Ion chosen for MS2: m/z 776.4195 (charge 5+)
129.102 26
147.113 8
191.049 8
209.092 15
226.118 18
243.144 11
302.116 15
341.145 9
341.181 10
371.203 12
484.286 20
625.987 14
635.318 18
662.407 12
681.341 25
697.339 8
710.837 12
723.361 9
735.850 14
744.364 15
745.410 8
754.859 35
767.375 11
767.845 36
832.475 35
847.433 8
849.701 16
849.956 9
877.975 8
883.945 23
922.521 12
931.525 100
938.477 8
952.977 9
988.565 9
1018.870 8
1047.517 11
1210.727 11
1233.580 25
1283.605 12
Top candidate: NKQLPTAAPDKTEVTGDHIPTPQDLPQRKPSLVASK, 90%
Mods: none
Molecular formula: C169H281N49O55
Calculated monoisotopic mass: 3877.0698 Da
Bond coverage: 11 of 35
From protein: cAMP-regulated phosphoprotein 19 (ARPP19, P56211)
Position in protein: 74-109
Protein's organism: Homo sapiens
Order taken from the database: N1-K2, P5-A8, P9-D17, P20-T21, P22-D24, P26-S35
Explained peaks: 147.113 y1, 1210.727 y11, 662.407 y12²⁺, 832.475 y15²⁺, 931.525 y17²⁺, 1018.870 y28³⁺, 243.144 b2, 371.203 b3, 484.286 b4, 883.945 b17²⁺, 635.318 b18³⁺, 129.102 y1-H2O, 922.521 y17-H2O²⁺, 226.118 b2-NH3, 341.145 int PQD, 341.181 int PDK

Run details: Source species: Homo sapiens. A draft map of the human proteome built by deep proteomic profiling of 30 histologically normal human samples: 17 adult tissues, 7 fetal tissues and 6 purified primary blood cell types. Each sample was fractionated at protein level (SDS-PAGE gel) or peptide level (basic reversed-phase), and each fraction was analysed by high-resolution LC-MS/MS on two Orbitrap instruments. Sample details: clinical group: histologically normal; time: fetal; material: testis; extract: basic reversed-phase peptide fractionation; method: basic reversed-phase fractionation, LTQ Orbitrap Elite; fraction: 04. The protease used was trypsin. Frag. method: HCD.